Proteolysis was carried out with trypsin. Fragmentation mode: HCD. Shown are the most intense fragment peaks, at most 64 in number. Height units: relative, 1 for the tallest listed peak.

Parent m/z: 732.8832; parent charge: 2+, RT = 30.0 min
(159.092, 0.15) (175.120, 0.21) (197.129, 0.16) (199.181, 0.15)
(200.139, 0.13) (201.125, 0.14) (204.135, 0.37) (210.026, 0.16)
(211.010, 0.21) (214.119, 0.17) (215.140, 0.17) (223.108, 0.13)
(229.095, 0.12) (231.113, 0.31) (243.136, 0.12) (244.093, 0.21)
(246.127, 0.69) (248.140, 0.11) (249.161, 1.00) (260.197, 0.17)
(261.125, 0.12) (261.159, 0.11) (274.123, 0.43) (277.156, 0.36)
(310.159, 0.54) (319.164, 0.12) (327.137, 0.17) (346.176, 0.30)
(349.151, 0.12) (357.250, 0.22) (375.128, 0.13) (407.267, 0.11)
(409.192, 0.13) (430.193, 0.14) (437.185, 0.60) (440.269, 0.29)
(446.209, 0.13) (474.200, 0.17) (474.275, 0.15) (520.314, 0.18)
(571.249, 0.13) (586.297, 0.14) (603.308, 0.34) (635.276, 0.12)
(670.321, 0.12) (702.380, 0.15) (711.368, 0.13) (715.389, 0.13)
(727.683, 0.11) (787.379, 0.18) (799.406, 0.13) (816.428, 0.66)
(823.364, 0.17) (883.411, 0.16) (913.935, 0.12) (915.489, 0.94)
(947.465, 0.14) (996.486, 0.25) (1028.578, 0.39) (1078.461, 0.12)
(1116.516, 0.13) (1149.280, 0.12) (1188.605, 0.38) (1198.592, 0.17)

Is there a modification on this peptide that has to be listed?
Yep: carbamidomethylation on C3.

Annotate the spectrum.
y4 474.275, y5 603.308, y6 702.380, y7 816.428, y8 915.489, y9 1028.578, y10 1188.605, b2 277.156, b3 437.185, y7-NH3 799.406, y10-NH3²⁺ 586.297, a2 249.161, a3 409.192

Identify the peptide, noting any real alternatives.
1. YLC(cam)IVNVENNVK | 0.99

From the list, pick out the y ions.
y4, y5, y6, y7, y8, y9 and y10.